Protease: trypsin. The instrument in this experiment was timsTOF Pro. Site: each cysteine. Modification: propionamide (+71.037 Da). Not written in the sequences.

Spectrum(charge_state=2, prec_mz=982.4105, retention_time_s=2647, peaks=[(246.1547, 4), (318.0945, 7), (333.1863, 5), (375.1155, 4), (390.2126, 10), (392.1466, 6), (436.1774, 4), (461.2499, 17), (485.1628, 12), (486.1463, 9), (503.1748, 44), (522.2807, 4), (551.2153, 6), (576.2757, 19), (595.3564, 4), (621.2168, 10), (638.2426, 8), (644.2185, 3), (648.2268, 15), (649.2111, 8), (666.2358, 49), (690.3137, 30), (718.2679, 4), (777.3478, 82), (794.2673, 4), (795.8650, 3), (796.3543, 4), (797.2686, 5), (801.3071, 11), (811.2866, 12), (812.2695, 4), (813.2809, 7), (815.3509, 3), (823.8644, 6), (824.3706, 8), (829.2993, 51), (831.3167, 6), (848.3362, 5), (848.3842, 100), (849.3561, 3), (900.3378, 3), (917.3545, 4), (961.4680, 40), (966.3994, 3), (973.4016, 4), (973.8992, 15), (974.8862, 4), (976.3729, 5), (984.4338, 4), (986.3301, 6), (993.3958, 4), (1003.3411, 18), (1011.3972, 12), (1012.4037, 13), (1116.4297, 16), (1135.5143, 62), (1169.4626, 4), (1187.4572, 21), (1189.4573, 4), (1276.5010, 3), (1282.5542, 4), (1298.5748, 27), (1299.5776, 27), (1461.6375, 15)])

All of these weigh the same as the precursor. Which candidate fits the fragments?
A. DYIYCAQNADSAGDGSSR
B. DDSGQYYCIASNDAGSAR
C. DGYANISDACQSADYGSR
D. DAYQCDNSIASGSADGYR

Best fit: B

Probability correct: 99%
Peak annotations:
mz,ion
246.1547,y(2)
318.0945,b(3)
333.1863,y(3)
375.1155,b(4)
390.2126,y(4)
461.2499,y(5)
485.1628,b(5)-H2O
486.1463,b(5)-NH3
503.1748,b(5)
576.2757,y(6)
638.2426,a(6)
648.2268,b(6)-H2O
649.2111,b(6)-NH3
666.2358,b(6)
690.3137,y(7)
777.3478,y(8)
801.3071,a(7)
811.2866,b(7)-H2O
812.2695,b(7)-NH3
815.3509,y(15)-NH3++
823.8644,y(15)++
824.3706,y(15)++ 13C
829.2993,b(7)
848.3842,y(9)
961.4680,y(10)
973.4016,p-H2O++
973.8992,p-NH3++
986.3301,b(8)-NH3
1003.3411,b(8)
1116.4297,b(9)
1135.5143,y(11)
1169.4626,b(10)-H2O
1187.4572,b(10)
1298.5748,y(12)
1299.5776,y(12) 13C
1461.6375,y(13)